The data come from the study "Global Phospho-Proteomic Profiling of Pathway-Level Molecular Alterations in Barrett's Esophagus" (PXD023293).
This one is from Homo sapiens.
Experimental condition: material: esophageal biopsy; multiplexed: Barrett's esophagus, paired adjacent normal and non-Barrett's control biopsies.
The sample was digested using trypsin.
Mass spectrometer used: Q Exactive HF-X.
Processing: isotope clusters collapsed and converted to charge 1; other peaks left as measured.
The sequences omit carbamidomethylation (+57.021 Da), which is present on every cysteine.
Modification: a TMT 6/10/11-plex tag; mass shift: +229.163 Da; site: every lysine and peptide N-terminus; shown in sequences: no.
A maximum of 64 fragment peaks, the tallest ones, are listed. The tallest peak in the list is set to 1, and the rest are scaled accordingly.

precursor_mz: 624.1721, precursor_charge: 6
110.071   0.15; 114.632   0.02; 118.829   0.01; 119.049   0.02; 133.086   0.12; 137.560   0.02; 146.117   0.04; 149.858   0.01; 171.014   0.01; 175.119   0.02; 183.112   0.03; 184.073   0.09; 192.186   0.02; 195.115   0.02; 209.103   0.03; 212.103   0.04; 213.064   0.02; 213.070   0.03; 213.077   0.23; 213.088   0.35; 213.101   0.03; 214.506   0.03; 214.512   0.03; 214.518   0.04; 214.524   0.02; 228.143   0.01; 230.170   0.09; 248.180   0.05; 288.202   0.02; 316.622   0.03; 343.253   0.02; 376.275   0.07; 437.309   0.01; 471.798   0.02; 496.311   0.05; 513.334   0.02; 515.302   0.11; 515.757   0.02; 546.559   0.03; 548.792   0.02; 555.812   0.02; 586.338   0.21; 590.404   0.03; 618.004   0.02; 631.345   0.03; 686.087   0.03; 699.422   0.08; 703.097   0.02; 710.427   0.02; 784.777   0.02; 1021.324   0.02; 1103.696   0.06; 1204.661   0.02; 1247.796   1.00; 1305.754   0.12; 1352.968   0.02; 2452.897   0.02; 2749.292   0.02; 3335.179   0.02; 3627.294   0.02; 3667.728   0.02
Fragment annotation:
175.119 y(1)
288.202 y(2)
1103.696 y(7)
1305.754 y(9)
515.302 b(3)
586.338 b(4)
699.422 b(5)
110.071 imm(H)
230.170 tag ion
Best hit: VADALTNAVAHVDDM[Oxidation]PNALSALSDLHAHKLR (confidence 60%)